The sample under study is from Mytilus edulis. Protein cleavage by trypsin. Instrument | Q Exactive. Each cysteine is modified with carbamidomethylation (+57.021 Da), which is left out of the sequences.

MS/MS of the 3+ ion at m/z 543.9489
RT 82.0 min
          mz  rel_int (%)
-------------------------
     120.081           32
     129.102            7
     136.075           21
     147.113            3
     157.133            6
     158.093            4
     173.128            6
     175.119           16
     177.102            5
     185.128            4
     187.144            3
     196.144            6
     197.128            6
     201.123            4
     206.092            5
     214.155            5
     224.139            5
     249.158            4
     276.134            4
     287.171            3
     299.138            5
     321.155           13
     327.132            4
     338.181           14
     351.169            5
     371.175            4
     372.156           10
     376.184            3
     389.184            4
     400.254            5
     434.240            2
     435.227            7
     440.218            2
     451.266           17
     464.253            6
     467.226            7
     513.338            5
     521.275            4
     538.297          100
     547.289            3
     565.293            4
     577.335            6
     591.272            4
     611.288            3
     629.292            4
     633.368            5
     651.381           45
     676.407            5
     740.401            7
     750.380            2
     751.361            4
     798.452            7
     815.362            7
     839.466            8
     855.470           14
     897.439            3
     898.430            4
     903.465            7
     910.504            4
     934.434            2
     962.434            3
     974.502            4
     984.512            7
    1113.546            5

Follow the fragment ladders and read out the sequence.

Precursor (3+) at m/z 543.9489: neutral mass 1628.825 Da.

The y-ion series, read from the C-terminus, with a start of 19.018 (water plus a proton):
y1 175.119: +156.101 = R
y2 338.181: +163.062 = Y
y3 451.266: +113.085 = L/I
y4 538.297: +87.031 = S
y5 651.381: +113.084 = L/I
y6 798.452: +147.071 = F
y7 855.470: +57.018 = G
y8 984.512: +129.042 = E
y9 1113.546: +129.034 = E
From the final y ion to the full peptide (MH+): 516.29 = residues not identified by this step

Putting the steps together: <516.29>EEGFLSLYR. This is not a full sequence. Mass does not tell L from I, so L stands for either.

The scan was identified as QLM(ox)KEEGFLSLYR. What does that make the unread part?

QLM(ox)K weighs 516.273, for the gap of 516.29.
Calculated mass 1628.823 Da; observed 1628.825 Da.

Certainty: 99%
Peaks accounted for: y4 at 538.297, y5 at 651.381, immonium F at 120.081, immonium Y at 136.075, y3 at 451.266, y1 at 175.119, y2 at 338.181, y7 at 855.470, y2-NH3 at 321.155, b3-NH3 at 372.156, y8 at 984.512, y6 at 798.452, b7-NH3 at 815.362, internal LS-CO at 173.128, y9 at 1113.546, y5-H2O at 633.368, a2 at 214.155, b2-H2O at 224.139, internal LS at 201.123, internal M(ox)K at 276.134, y1-NH3 at 158.093, b3 at 389.184, y4-NH3 at 521.275, b3-H2O at 371.175, b5-NH3 at 629.292, b8-NH3 at 962.434, y3-NH3 at 434.240